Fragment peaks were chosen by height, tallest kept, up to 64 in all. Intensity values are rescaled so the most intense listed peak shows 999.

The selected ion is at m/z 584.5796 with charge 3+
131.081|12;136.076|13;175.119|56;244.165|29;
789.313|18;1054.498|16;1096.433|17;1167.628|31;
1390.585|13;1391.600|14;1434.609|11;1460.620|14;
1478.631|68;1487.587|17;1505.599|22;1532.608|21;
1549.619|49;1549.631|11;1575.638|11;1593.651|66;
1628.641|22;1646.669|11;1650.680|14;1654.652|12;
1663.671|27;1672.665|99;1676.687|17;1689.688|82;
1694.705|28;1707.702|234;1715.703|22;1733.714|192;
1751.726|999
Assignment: no peptide assigned
Observed mass: 1750.717 Da

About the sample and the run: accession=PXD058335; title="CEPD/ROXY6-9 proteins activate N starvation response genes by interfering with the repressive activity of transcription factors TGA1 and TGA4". The sample derives from Arabidopsis thaliana. Experimental condition: strain: Col-0; material: root; treatment: biotin 150 µM, 1 h; extract: streptavidin pull-down of biotinylated proteins. The peptides result from digestion with trypsin. Data were collected on Q Exactive HF. These are deconvoluted peaks, so an ion of higher charge, the precursor included, can appear at its 1+ m/z.